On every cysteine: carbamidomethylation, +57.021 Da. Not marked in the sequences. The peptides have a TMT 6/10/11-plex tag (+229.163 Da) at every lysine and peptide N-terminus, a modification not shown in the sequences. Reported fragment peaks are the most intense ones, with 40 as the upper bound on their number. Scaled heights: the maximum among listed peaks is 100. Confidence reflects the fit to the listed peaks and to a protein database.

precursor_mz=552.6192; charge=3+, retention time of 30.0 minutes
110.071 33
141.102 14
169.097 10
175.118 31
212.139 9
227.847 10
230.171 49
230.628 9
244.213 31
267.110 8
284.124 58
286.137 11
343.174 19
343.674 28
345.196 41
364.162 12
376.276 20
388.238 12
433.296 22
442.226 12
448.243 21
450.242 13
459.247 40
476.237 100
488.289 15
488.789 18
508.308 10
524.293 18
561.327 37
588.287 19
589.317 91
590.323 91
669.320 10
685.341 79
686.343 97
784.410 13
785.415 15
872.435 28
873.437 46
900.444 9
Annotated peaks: 476.237 b2+, 589.317 b3+, 685.341 y5+, 284.124 int PAD, 230.171 tag ion, 345.196 b1+, 459.247 y3+, 561.327 a3+, 110.071 immonium H, 175.118 y1+, 872.435 b6+, 448.243 a2+, 588.287 y4+, 343.174 y5++, 141.102 int PA-CO, 784.410 y6+, 364.162 int PEH, 286.137 y4-NH3++, 169.097 int PA, 267.110 int EH
What it could be: {"DMIPADVPEHFR": "99%"}
Modifications: only the fixed ones
Calculated mass: 1654.8340 Da
Error: +1.1 ppm
Matched intensity: 59%
Backbone bonds with an ion: 8 of 11
Source protein: C3 and PZP-like alpha-2-macroglobulin domain-containing protein 8 (CPAMD8, Q8IZJ3)
Order not shown by the fragments: P4-D6, H10-F11

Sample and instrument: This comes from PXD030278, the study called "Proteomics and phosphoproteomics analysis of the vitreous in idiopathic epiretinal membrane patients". Sample organism: Homo sapiens. Vitreous lysed with protease and phosphatase inhibitors, acetone-precipitated, trypsin-digested, TMT-labelled, high-pH RP fractionated into 9 fractions, IMAC phosphopeptide enrichment; nanoLC-MS/MS on Orbitrap Exploris 480 with FAIMS, DDA HCD. Sample conditions: material: vitreous humor. enzyme=trypsin. Acquired on Orbitrap Exploris 480 with HCD.